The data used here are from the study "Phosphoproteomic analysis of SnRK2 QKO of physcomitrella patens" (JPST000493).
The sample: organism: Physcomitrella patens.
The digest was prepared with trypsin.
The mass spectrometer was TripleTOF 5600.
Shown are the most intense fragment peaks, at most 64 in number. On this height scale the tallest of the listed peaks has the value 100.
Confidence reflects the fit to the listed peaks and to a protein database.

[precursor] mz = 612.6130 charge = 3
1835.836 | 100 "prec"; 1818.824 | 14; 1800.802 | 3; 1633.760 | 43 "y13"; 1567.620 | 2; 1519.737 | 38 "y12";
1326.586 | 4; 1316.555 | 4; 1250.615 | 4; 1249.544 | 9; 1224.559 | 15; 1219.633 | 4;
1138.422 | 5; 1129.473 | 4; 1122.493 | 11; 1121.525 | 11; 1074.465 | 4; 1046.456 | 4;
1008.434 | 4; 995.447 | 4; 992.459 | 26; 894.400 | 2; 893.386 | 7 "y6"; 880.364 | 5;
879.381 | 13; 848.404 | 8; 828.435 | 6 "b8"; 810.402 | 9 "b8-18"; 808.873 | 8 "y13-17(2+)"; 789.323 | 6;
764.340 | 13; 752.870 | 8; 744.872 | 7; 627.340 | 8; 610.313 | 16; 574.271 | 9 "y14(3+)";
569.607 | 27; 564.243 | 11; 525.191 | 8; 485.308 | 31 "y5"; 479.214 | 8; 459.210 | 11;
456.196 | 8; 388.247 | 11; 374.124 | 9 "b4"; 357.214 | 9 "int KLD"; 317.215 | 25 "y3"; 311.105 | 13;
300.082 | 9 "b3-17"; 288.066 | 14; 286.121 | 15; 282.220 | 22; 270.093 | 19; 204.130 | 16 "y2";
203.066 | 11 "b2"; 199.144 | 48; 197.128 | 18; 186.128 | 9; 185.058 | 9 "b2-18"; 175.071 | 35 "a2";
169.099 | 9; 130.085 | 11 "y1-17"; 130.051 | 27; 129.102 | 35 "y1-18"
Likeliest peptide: DSNGNVKLDC[Glutathione]PAIGK (confidence 90%)
Calculated monoisotopic mass: 1834.8189 Da
Precursor mass error: -1.0 ppm
Share of listed intensity explained: 46%
Backbone bonds with an ion: 9 of 14
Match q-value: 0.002
Measured neutral mass: 1834.817 Da